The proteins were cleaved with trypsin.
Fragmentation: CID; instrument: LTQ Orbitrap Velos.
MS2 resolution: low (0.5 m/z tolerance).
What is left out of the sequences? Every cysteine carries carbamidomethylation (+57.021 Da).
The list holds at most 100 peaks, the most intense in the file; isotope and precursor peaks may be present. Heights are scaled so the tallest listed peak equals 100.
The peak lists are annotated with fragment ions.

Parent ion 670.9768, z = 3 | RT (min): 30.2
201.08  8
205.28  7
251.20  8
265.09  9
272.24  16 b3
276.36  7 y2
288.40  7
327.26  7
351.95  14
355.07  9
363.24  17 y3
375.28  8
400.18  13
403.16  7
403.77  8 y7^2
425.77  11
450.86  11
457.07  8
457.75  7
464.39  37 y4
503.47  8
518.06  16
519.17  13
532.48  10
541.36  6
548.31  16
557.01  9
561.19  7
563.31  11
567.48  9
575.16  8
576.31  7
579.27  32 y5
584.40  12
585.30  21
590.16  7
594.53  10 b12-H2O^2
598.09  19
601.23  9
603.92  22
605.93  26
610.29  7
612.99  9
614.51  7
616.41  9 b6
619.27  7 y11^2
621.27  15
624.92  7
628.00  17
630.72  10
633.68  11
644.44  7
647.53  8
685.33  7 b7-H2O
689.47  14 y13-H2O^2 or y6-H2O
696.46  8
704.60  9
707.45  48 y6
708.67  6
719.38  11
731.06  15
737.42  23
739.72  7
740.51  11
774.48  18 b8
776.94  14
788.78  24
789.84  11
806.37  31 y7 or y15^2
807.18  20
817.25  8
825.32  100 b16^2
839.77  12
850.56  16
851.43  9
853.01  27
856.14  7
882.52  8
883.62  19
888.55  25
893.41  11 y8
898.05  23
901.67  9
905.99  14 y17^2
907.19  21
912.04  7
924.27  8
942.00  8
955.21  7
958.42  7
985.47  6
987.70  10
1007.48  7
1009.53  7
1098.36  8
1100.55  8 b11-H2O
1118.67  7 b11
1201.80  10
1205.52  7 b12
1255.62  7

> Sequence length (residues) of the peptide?
19 residues long.

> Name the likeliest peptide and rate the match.
SLAQDTSAQDTSVQDTSTR, 0.99

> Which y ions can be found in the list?
y2, y3, y4, y5, y6, y7, y8, y11 and y17.

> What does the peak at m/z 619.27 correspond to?
The annotation at m/z 619.27 is y11^2, which stands for the last 11 residues (QDTSVQDTSTR), charge 2+.

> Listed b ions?
b3, b6, b8, b11, b12 and b16.